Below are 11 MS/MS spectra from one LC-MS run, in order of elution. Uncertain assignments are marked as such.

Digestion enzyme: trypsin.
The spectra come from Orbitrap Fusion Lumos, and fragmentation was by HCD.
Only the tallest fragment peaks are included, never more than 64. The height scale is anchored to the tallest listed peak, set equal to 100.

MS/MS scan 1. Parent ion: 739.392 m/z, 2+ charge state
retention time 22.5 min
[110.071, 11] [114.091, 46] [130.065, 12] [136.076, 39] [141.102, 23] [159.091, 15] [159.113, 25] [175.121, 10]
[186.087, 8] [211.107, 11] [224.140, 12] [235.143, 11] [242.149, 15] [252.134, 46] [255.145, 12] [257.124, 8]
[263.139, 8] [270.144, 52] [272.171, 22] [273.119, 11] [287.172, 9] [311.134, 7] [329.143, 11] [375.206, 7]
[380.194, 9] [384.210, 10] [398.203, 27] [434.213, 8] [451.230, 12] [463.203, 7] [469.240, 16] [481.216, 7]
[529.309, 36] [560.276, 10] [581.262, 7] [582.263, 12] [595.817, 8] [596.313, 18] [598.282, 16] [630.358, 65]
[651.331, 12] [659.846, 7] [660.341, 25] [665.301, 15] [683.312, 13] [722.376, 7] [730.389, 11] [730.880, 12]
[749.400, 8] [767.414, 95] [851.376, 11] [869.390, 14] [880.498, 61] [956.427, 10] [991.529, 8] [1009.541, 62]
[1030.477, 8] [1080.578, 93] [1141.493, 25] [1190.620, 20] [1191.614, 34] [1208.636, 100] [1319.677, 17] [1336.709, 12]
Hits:
- [+42.0106]-VQQAELHTGSLPR (80%)
- another sequence or form (20%)
Assigned peaks: [(1208.636, "y11"), (767.414, "y7"), (1080.578, "y10"), (630.358, "y6"), (1009.541, "y9"), (880.498, "y8"), (270.144, "b2"), (252.134, "b2-H2O"), (114.091, "a1"), (529.309, "y5"), (1191.614, "y11-NH3"), (398.203, "b3"), (660.341, "y12-NH3^2"), (272.171, "y2"), (1190.620, "y11-H2O"), (596.313, "y11-NH3^2"), (1319.677, "y12-NH3"), (469.240, "b4"), (598.282, "b5"), (242.149, "a2"), (255.145, "y2-NH3"), (451.230, "b4-H2O"), (730.880, "precursor-NH3^2"), (730.389, "precursor-H2O^2"), (110.071, "imm. H"), (329.143, "internal QAE"), (175.121, "y1"), (384.210, "y7^2"), (380.194, "b3-H2O"), (749.400, "y7-H2O"), (991.529, "y9-H2O"), (595.817, "y11-H2O^2"), (257.124, "internal QQ"), (581.262, "b5-NH3"), (659.846, "y12-H2O^2"), (375.206, "y7-H2O^2"), (311.134, "internal QAE-H2O")]

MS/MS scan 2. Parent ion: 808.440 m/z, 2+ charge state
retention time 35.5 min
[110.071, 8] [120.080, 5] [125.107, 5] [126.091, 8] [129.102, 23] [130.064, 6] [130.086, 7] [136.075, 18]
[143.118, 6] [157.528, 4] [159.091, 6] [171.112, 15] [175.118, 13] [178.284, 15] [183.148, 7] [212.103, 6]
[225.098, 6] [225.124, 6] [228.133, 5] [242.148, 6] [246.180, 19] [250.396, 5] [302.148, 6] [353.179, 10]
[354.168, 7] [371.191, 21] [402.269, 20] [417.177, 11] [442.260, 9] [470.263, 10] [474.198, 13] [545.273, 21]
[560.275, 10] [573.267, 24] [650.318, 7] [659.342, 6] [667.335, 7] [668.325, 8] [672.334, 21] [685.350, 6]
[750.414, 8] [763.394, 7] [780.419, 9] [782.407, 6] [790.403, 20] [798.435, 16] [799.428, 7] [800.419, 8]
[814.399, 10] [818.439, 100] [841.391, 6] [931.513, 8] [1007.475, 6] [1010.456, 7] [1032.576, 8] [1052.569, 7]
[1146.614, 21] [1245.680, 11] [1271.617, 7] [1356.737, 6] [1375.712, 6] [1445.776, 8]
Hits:
- [+42.0106]-KAEVNTIPGFDGVVK (90%)
PTMs: acetylation on the N-terminus
Cleavages seen: 10 of 14
Assigned peaks: [(818.439, "y8"), (573.267, "internal PGFDGV"), (129.102, "y1-H2O"), (371.191, "b3"), (1146.614, "y11"), (402.269, "y4"), (246.180, "y2"), (798.435, "b7"), (171.112, "b1"), (474.198, "internal PGFDG"), (417.177, "internal PGFD"), (1245.680, "y12"), (470.263, "b4"), (353.179, "b3-H2O"), (780.419, "b7-H2O"), (1445.776, "y14"), (800.419, "y8-H2O"), (931.513, "y9"), (668.325, "b6-NH3"), (1032.576, "y10"), (1271.617, "b12"), (799.428, "precursor-H2O^2"), (130.086, "y1-NH3"), (667.335, "b6-H2O"), (354.168, "b3-NH3"), (685.350, "b6"), (242.148, "b2"), (302.148, "internal PGF"), (225.124, "b2-NH3"), (143.118, "a1"), (120.080, "imm. F")]

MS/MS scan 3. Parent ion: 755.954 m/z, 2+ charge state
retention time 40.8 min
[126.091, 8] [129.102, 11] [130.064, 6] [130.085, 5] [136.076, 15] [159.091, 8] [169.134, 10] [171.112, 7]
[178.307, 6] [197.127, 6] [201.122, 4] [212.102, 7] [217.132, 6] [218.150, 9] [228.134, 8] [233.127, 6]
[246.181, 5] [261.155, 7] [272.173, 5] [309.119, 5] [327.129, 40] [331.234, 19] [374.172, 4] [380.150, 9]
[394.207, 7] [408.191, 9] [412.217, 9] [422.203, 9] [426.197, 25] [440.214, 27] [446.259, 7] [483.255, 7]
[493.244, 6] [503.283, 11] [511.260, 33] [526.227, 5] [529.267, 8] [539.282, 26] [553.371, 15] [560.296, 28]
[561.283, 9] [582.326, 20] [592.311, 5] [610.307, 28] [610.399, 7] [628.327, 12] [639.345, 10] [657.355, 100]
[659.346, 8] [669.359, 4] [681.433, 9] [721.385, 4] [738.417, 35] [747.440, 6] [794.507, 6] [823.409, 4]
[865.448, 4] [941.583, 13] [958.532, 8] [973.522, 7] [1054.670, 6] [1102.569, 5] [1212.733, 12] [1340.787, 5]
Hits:
- [+42.0106]-KQGTIFLAGPPLVK (85%)
- another sequence or form (15%)
PTMs: acetylation on the N-terminus
Cleavages seen: 9 of 13
Assigned peaks: [(440.214, "b4-NH3"), (553.371, "y5"), (941.583, "y9"), (1212.733, "y12"), (129.102, "y1-H2O"), (681.433, "y7"), (958.532, "b9"), (171.112, "b1"), (610.399, "y6"), (794.507, "y8"), (1054.670, "y10"), (747.440, "precursor-NH3^2"), (130.085, "y1-NH3"), (246.181, "y2"), (1340.787, "y13")]

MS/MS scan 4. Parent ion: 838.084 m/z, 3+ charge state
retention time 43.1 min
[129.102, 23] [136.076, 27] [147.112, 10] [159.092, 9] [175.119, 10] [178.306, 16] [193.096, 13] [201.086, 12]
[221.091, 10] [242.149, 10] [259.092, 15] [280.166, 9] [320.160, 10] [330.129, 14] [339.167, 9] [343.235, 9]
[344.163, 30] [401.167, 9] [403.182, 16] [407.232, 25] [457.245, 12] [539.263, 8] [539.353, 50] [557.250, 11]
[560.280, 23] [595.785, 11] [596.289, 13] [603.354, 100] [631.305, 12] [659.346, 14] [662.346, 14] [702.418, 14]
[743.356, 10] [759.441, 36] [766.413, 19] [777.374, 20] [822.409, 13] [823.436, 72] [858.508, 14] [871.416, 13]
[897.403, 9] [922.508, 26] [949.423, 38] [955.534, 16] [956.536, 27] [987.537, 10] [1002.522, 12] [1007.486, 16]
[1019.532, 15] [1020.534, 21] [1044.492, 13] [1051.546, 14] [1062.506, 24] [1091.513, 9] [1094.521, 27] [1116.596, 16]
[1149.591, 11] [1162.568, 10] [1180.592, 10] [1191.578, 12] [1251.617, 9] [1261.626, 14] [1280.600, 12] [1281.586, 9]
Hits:
- GYVKDVDDGLQAAEEVGYPVM[+15.9949]IK (75%)
- another sequence or form (25%)
Assigned peaks: [(603.354, "y5"), (823.436, "y7"), (539.353, "y5-CH4SO"), (949.423, "b9"), (759.441, "y7-CH4SO"), (344.163, "internal PVM[+15.9949]"), (136.076, "imm. Y"), (922.508, "y8"), (407.232, "y3"), (1062.506, "b10"), (129.102, "y1-H2O"), (777.374, "b7"), (766.413, "y6"), (1116.596, "y10-CH4SO"), (259.092, "internal EE"), (702.418, "y6-CH4SO"), (1051.546, "y9"), (858.508, "y8-CH4SO"), (330.129, "internal DVD"), (662.346, "b6"), (596.289, "b11^2 iso1"), (193.096, "a2"), (1044.492, "b10-H2O"), (631.305, "b12^2"), (201.086, "internal AE"), (457.245, "internal PVM[+15.9949]I"), (595.785, "b11^2"), (221.091, "b2"), (1162.568, "y10-H2O"), (147.112, "y1"), (1180.592, "y10"), (242.149, "internal LQ"), (320.160, "b3"), (343.235, "y3-CH4SO"), (401.167, "internal DDGL"), (1251.617, "y11")]

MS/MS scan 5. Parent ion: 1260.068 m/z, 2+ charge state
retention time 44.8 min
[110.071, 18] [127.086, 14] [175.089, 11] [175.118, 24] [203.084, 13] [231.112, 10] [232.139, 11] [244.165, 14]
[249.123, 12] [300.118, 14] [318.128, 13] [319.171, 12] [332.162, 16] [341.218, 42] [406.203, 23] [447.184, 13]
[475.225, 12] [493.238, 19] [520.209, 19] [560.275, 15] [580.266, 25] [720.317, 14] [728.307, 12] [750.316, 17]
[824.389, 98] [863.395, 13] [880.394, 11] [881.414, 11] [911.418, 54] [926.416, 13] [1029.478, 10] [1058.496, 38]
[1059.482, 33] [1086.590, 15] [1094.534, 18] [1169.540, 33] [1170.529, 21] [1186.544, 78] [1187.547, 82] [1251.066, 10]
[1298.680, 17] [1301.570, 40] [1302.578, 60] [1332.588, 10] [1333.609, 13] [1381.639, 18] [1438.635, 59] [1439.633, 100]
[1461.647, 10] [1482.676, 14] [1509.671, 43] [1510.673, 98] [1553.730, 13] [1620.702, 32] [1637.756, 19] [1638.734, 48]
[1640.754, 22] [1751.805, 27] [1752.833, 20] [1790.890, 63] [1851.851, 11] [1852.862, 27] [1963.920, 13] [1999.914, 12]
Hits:
- AMTDTFTLQAHDQ[+0.9840]FSPFSSSSGR (95%)
PTMs: deamidation on Q13
Cleavages seen: 18 of 22
Assigned peaks: [(1439.633, "y13"), (824.389, "y8"), (1510.673, "y14"), (1187.547, "y11"), (1302.578, "y12"), (911.418, "y9"), (1638.734, "y15"), (1058.496, "y10"), (1169.540, "y11-H2O"), (1620.702, "y15-H2O"), (1751.805, "y16"), (1852.862, "y17"), (580.266, "y6"), (175.118, "y1"), (406.203, "y4"), (1170.529, "y11-NH3"), (493.238, "y5"), (520.209, "b5"), (110.071, "imm. H"), (750.316, "b7-H2O"), (332.162, "internal FSP"), (720.317, "y13^2"), (300.118, "internal TDT-H2O"), (203.084, "b2"), (318.128, "internal TDT"), (863.395, "b8-H2O"), (475.225, "y5-H2O"), (1999.914, "y18"), (319.171, "y3"), (249.123, "internal TF"), (175.089, "a2"), (881.414, "b8"), (232.139, "y2"), (1461.647, "b13"), (231.112, "internal TF-H2O"), (1332.588, "b12"), (1251.066, "precursor-H2O^2")]

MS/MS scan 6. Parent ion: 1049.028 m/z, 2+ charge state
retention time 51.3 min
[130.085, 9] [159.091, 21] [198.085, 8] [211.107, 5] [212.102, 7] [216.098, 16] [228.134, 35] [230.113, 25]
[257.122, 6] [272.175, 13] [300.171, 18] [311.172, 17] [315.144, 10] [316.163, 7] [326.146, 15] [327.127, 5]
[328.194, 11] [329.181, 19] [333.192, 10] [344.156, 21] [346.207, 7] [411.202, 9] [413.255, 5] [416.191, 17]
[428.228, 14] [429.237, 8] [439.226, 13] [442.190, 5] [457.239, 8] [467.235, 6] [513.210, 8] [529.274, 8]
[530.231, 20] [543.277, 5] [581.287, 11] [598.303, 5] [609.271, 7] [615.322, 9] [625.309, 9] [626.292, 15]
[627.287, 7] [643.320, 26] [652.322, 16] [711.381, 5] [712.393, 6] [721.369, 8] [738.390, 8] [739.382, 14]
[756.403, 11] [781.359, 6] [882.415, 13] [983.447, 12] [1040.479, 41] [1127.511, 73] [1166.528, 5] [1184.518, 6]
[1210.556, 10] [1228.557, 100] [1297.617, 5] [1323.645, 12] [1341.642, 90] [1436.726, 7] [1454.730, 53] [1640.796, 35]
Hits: unassigned

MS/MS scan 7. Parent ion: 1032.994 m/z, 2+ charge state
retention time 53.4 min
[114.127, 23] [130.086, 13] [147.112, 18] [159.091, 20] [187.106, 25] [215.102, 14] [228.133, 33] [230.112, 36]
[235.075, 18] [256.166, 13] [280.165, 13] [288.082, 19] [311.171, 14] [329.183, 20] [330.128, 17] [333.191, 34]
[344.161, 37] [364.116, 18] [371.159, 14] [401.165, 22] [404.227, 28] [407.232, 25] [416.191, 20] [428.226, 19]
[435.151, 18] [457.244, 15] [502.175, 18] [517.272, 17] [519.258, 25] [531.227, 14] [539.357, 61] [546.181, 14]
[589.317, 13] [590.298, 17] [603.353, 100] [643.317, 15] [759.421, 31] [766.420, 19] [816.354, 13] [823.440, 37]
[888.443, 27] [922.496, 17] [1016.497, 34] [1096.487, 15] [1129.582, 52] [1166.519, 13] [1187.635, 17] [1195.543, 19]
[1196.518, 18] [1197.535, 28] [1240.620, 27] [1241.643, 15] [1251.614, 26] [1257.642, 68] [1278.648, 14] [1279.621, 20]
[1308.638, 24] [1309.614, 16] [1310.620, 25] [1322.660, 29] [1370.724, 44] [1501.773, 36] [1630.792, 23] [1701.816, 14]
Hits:
- DVDDGLQAAEEVGYPVM[+15.9949]IK (75%)
- another sequence or form (25%)
Assigned peaks: [(603.353, "y5"), (539.357, "y5-CH4SO"), (344.161, "internal PVM[+15.9949]"), (823.440, "y7"), (1322.660, "y12"), (1251.614, "y11"), (407.232, "y3"), (187.106, "a2"), (401.165, "internal DDGL"), (288.082, "internal DDG"), (766.420, "y6"), (502.175, "b5"), (147.112, "y1"), (922.496, "y8"), (517.272, "y9-H2O^2"), (330.128, "b3"), (457.244, "internal PVM[+15.9949]I"), (215.102, "b2"), (130.086, "y1-NH3")]

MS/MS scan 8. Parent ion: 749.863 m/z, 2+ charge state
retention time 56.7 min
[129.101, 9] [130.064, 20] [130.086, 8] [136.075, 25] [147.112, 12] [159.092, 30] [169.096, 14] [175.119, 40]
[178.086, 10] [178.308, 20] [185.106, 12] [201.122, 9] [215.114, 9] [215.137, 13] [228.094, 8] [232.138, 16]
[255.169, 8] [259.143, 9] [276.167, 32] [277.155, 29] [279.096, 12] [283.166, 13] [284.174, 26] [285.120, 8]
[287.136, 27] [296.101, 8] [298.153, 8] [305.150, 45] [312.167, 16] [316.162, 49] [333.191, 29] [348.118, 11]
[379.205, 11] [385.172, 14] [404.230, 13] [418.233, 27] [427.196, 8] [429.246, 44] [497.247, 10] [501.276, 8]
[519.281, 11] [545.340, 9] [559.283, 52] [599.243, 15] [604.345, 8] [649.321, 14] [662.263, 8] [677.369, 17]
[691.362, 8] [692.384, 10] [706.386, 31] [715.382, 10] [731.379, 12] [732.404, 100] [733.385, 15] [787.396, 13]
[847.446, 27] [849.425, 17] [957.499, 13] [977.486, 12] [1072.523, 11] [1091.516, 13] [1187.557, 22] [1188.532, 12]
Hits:
- [+26.0157]-VWDDGIIDPADTR (90%)
PTMs: an acetaldehyde adduct on the N-terminus
Cleavages seen: 8 of 12
Assigned peaks: [(559.283, "y5"), (175.119, "y1"), (276.167, "y2"), (159.092, "imm. W"), (284.174, "a2"), (1187.557, "y11"), (312.167, "b2"), (599.243, "b5"), (385.172, "internal PADT"), (957.499, "y9"), (787.396, "y7"), (1072.523, "y10"), (259.143, "y2-NH3"), (427.196, "b3")]

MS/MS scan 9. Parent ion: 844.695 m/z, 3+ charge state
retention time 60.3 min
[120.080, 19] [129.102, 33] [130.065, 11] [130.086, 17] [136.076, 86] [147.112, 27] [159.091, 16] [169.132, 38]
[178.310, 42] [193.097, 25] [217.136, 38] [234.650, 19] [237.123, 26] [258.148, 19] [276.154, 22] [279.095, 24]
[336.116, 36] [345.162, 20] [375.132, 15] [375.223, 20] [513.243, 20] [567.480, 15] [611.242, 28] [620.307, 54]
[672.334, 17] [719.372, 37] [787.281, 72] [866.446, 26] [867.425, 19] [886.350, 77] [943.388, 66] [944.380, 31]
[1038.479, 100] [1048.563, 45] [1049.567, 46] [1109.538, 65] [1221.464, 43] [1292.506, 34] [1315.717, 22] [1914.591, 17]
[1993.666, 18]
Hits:
- IMQSSSEVGYDAMAGDFVNMVEK + an aluminium ion in place of three protons (+23.958 Da) (site open) (90%)
Assigned peaks: [(1038.479, "y9"), (136.076, "imm. Y"), (886.350, "b8"), (787.281, "b7"), (943.388, "b9"), (1109.538, "y10"), (620.307, "y5"), (1221.464, "b11"), (217.136, "a2"), (719.372, "y6"), (336.116, "internal GYD"), (1292.506, "b12"), (129.102, "y1-H2O"), (147.112, "y1"), (866.446, "y7"), (279.095, "internal YD"), (276.154, "y2"), (375.223, "y3"), (120.080, "imm. F"), (258.148, "y2-H2O"), (130.086, "y1-NH3"), (375.132, "internal MAGD")]

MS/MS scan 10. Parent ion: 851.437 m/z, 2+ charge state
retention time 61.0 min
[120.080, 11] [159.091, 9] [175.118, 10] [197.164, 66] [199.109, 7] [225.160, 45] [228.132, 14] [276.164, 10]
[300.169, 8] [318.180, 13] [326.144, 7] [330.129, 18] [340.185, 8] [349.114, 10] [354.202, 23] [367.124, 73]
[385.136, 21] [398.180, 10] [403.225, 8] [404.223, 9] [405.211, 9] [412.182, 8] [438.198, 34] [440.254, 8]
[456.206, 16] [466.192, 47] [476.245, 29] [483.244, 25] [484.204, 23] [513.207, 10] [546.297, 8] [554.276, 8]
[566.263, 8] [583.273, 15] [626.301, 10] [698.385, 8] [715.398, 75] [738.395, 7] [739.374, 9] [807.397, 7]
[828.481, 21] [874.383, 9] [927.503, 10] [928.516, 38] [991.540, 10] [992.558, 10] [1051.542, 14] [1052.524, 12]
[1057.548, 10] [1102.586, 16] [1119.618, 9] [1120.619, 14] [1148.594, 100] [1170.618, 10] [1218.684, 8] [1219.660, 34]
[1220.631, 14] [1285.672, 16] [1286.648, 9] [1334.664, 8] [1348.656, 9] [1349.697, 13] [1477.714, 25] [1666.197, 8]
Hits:
- [+26.0157]-VVEEAPSIFLDAETR (85%)
- another sequence or form (15%)
PTMs: an acetaldehyde adduct on the N-terminus
Cleavages seen: 9 of 14
Assigned peaks: [(1148.594, "y10"), (197.164, "a2"), (225.160, "b2"), (476.245, "y4"), (483.244, "b4"), (1477.714, "y13"), (354.202, "b3"), (330.129, "internal EEA"), (1051.542, "y9"), (120.080, "imm. F"), (276.164, "y2"), (175.118, "y1"), (405.211, "y3"), (1348.656, "y12"), (554.276, "b5")]

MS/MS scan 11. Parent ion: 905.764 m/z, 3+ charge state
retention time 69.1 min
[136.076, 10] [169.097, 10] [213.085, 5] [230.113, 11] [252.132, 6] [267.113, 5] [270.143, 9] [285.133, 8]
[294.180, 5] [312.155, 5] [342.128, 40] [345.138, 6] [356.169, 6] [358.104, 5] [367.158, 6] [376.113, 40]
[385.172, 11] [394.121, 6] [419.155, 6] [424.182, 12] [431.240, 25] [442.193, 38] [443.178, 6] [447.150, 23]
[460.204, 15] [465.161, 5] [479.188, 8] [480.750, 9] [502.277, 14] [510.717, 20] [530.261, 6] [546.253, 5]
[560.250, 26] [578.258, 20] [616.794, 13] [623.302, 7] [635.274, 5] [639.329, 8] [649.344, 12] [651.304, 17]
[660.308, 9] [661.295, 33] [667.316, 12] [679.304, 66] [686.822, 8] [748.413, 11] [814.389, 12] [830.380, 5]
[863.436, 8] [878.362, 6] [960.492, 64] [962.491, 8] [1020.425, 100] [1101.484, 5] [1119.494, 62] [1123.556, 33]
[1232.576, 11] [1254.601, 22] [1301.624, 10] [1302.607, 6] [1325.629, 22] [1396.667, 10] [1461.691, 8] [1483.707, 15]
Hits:
- [+26.0157]-HGEEVTPEDVLSAAMYPDVFAHFK (55%)
- another sequence or form (45%)
Assigned peaks: [(1020.425, "b9"), (679.304, "b6"), (960.492, "y8"), (1119.494, "b10"), (342.128, "internal PED"), (661.295, "b6-H2O"), (1123.556, "y9"), (560.250, "b10^2"), (431.240, "y3"), (1254.601, "y10"), (1325.629, "y11"), (578.258, "b5"), (510.717, "b9^2"), (651.304, "b12-H2O^2"), (1483.707, "y13"), (502.277, "y4"), (616.794, "b11^2"), (649.344, "y5"), (667.316, "internal PDVFAH"), (748.413, "y6"), (230.113, "internal SAA"), (1232.576, "b11"), (1396.667, "y12"), (136.076, "imm. Y"), (480.750, "y8^2"), (660.308, "b12^2"), (479.188, "b4"), (863.436, "y7"), (686.822, "b13-H2O^2"), (285.133, "internal HF"), (1461.691, "b14"), (356.169, "internal FAH"), (443.178, "internal TPED"), (530.261, "internal PDVFA"), (294.180, "y2"), (213.085, "internal PD"), (312.155, "internal PDV"), (1101.484, "b10-H2O")]